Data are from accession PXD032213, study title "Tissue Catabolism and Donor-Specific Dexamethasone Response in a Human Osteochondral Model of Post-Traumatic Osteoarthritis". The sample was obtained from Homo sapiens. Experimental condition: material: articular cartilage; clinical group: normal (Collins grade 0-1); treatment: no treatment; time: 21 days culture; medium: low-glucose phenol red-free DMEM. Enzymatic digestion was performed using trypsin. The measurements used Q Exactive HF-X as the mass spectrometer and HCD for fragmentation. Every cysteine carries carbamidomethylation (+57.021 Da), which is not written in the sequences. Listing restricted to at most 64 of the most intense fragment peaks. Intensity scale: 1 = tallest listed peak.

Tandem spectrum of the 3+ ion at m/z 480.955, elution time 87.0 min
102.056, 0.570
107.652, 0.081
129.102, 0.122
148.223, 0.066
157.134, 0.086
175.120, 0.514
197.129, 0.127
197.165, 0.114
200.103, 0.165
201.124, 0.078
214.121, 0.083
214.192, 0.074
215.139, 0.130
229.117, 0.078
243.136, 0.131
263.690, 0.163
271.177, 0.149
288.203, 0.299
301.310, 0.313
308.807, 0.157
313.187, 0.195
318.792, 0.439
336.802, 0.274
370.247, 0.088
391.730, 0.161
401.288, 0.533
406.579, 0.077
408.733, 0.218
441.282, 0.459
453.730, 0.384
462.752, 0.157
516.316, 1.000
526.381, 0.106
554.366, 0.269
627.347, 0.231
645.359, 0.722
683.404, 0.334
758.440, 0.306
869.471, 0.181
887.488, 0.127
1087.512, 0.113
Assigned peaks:
175.12	y1
288.20	y2
401.29	y3
516.32	y4
645.36	y5
758.44	y6
887.49	y7
370.25	b3
441.28	b4
554.37	b5
683.40	b6
271.18	y2-NH3
627.35	y5-H2O
869.47	y7-H2O
214.19	a2
200.10	int(QA)
201.12	int(DL-CO)
215.14	int(IE-CO)
229.12	int(DL)
243.14	int(IE)
313.19	int(IQA)
102.06	imm. E
Assignment: KIQAIELEDLLR, 0.99
Elemental formula: C64H113N17O20 | Share of listed intensity explained: 67% | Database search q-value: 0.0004 | From protein: Biglycan (BGN, P21810) | Observed mass: 1439.843 Da